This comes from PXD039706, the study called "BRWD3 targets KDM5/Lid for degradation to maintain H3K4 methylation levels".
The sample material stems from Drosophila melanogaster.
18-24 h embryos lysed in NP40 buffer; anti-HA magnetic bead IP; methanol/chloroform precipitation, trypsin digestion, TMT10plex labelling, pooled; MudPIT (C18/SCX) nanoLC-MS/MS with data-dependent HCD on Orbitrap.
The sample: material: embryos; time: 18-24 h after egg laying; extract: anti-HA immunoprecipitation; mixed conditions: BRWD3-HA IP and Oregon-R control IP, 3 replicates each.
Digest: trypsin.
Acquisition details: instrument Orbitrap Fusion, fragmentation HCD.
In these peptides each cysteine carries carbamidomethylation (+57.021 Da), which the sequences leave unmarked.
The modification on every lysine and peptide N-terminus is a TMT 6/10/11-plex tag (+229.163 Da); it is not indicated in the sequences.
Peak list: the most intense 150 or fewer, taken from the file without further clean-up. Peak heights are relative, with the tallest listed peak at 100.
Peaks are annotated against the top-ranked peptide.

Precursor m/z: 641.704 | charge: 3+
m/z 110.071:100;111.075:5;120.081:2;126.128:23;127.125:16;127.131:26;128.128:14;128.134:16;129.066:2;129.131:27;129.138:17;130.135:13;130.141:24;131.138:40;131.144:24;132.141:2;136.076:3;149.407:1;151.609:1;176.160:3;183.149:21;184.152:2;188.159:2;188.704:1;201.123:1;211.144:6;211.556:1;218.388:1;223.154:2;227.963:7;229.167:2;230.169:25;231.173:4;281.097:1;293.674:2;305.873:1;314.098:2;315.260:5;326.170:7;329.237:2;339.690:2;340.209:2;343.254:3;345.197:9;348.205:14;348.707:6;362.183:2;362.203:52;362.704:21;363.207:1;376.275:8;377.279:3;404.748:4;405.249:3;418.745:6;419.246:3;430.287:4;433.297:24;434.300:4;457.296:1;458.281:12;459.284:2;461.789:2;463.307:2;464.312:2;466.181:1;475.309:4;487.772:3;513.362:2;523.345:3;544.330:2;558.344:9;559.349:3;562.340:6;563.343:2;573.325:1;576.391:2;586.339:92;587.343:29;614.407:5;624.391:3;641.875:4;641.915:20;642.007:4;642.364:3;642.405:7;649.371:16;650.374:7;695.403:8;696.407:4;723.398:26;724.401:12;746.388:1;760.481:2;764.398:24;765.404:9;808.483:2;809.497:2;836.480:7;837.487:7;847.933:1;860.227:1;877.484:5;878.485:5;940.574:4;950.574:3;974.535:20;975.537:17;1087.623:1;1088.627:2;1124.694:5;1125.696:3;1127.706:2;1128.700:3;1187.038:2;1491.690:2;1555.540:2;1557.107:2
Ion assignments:
110.071  immonium H
111.075  immonium H isotope
126.128  reporter ion
127.125  reporter ion
127.131  reporter ion
128.128  reporter ion
128.134  reporter ion
129.131  reporter ion
129.138  reporter ion
130.135  reporter ion
130.141  reporter ion
131.138  reporter ion
131.144  reporter ion
132.141  reporter ion isotope
183.149  int LP-CO
184.152  int LP-CO isotope
211.144  int LP
230.169  whole tag
231.173  whole tag isotope
326.170  int PID
345.197  b1
362.203  b4++
362.704  b4++ isotope
363.207  b4++ 2nd isotope
376.275  y1
377.279  y1 isotope
418.745  b5++
419.246  b5++ isotope
430.287  a2
433.297  y2
434.300  y2 isotope
458.281  b2
459.284  b2 isotope
487.772  y7++
544.330  y3-H2O
558.344  a3
559.349  a3 isotope
562.340  y3
563.343  y3 isotope
586.339  b3
587.343  b3 isotope
649.371  y4
650.374  y4 isotope
695.403  a4
696.407  a4 isotope
723.398  b4
724.401  b4 isotope
746.388  y5-H2O
764.398  y5
765.404  y5 isotope
808.483  a5
836.480  b5
877.484  y6
878.485  y6 isotope
974.535  y7
975.537  y7 isotope
1087.623  y8
Sequences that fit:
* DLQHLLPIDSEGK [high]
PTMs: only the fixed ones
Formula: C80[13C]8H145N19[15N]2O26
Calculated mass: 1922.0879 Da
Share of listed intensity explained: 82%
Backbone bonds with an ion: 12 of 12
Neutral mass: 1922.090 Da
Order not fixed by the main ion series: none